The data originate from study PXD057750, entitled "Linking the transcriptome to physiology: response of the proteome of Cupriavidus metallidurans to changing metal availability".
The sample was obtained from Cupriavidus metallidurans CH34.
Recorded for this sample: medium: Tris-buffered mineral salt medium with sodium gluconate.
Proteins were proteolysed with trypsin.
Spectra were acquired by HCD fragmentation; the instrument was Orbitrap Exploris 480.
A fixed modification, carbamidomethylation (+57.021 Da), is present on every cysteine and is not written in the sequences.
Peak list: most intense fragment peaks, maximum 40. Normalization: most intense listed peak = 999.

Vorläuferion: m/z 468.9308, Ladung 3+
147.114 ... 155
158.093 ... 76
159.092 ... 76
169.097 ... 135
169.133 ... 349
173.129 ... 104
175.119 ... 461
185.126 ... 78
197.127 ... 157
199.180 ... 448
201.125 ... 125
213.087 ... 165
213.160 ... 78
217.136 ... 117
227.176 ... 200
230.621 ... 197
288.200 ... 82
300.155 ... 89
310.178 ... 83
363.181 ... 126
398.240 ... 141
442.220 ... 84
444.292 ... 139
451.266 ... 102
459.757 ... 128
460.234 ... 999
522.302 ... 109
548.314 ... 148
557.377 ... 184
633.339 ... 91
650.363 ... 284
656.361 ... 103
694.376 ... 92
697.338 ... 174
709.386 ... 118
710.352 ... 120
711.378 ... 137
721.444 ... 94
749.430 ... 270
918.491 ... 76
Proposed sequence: SLLHAAGVPVPMGR
Conf.: 0.99
Monoisotopic mass: 1403.7707 Da
Mass error: -0.1 ppm
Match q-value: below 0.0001
Residues whose order the peaks leave open: S1-L2, L3-H4, A6-G7, P9-V10, M12-G13
Explained peaks:
147.114 ... 155 <n/a>
158.093 ... 76 <y1-NH3>
159.092 ... 76 <n/a>
169.097 ... 135 <n/a>
169.133 ... 349 <int(VP-CO)>
173.129 ... 104 <a2>
175.119 ... 461 <y1>
185.126 ... 78 <n/a>
197.127 ... 157 <int(VP)>
199.180 ... 448 <int(LL-CO)>
201.125 ... 125 <b2>
213.087 ... 165 <n/a>
213.160 ... 78 <n/a>
217.136 ... 117 <n/a>
227.176 ... 200 <int(LL)>
230.621 ... 197 <y4++>
288.200 ... 82 <n/a>
300.155 ... 89 <n/a>
310.178 ... 83 <n/a>
363.181 ... 126 <y3>
398.240 ... 141 <n/a>
442.220 ... 84 <n/a>
444.292 ... 139 <n/a>
451.266 ... 102 <b4>
459.757 ... 128 <n/a>
460.234 ... 999 <y4>
522.302 ... 109 <b5>
548.314 ... 148 <n/a>
557.377 ... 184 <n/a>
633.339 ... 91 <n/a>
650.363 ... 284 <b7>
656.361 ... 103 <y6>
694.376 ... 92 <n/a>
697.338 ... 174 <n/a>
709.386 ... 118 <n/a>
710.352 ... 120 <n/a>
711.378 ... 137 <n/a>
721.444 ... 94 <n/a>
749.430 ... 270 <b8>
918.491 ... 76 <n/a>